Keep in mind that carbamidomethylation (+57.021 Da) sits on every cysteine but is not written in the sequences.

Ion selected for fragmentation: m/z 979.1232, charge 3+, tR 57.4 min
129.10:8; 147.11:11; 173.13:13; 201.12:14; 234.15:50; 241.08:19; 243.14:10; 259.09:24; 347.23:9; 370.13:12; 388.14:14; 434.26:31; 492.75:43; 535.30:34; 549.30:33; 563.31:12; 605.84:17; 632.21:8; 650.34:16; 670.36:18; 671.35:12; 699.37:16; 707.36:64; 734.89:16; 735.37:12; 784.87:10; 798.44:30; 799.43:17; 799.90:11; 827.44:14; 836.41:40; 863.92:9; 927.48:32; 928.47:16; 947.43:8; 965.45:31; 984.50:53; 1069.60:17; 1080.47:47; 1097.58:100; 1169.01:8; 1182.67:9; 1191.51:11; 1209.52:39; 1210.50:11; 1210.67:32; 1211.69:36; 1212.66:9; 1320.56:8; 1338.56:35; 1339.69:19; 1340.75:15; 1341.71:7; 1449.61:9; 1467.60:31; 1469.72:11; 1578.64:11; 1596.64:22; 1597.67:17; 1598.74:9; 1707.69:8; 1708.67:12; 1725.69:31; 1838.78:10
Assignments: 147.11 y1 +K, 234.15 y2 +S, 347.23 y3 +I, 434.26 y4 +S, 563.31 y5 +E, 650.34 y6 +S, 707.36 y7 +G, 836.41 y8 +E, 965.45 y9 +E, 1080.47 y10 +D, 1209.52 y11 +E, 1338.56 y12 +E, 1467.60 y13 +E, 1596.64 y14 +E, 1725.69 y15 +E, 1838.78 y16 +I, 699.37 b7, 798.44 b8 +V, 927.48 b9 +E, 984.50 b10 +G, 492.75 b10²⁺, 1097.58 b11 +I, 549.30 b11²⁺, 1210.67 b12 +I, 605.84 b12²⁺, 1339.69 b13 +E, 670.36 b13²⁺, 734.89 b14²⁺ +E, 863.92 b16²⁺ +EE, 129.10 y1-H2O, 947.43 y9-H2O, 1191.51 y11-H2O, 1320.56 y12-H2O, 1449.61 y13-H2O, 1578.64 y14-H2O, 1707.69 y15-H2O, 1708.67 y15-NH3, 1182.67 a12, 173.13 SI-CO internal, 201.12 SI internal, 241.08 EE-H2O internal, 243.14 IE internal, 259.09 EE internal, 370.13 EEE-H2O internal, 388.14 EEE internal
Sequence: PEGSKSIVEGIIEEEEEDEEGSESISK (near certain)
Modifications: none
Molecular formula: C121H195N29O55
Monoisotopic mass: 2934.3353 Da
Explained intensity: 80%
Bonds covered: 20 of 26
Protein's organism: Homo sapiens
Stretches of unproven order: P1-I7

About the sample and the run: Species sampled: Homo sapiens. Fragmented using HCD.